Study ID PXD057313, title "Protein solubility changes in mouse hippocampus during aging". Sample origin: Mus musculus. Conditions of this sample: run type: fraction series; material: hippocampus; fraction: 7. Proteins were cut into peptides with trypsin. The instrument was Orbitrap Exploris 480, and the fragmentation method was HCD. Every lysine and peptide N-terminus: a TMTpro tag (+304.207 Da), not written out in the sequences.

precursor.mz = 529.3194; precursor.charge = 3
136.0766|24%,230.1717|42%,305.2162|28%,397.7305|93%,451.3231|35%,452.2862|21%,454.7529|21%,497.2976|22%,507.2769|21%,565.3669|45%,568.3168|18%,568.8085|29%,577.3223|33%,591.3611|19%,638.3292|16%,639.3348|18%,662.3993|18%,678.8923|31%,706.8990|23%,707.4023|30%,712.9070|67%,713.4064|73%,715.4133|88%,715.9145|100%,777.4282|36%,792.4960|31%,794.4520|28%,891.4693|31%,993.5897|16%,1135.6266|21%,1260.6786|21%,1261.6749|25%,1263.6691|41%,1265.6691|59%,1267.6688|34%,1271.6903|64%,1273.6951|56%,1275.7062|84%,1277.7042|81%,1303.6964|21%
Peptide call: FRADNLNK
Probability: 0.99
Also possible: none in contention
PTMs: only the fixed ones
Molecular formula: C58[13C]14H118N16[15N]4O19
Calculated mass: 1584.9233 Da
Precursor error: +8.2 ppm
Backbone bonds with an ion: 5 of 7
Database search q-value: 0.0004
From protein: Serine--tRNA ligase, cytoplasmic (Sars1, P26638)
Precursor neutral mass: 1584.936 Da
Annotation: {"451.3231": "y1", "565.3669": "y2", "792.4960": "y4", "452.2862": "b1", "794.4520": "b4", "397.7305": "b4++", "454.7529": "b5++", "1135.6266": "b7", "568.3168": "b7++", "591.3611": "b2-NH3", "662.3993": "b3-NH3", "777.4282": "b4-NH3", "891.4693": "b5-NH3", "305.2162": "intact tag"}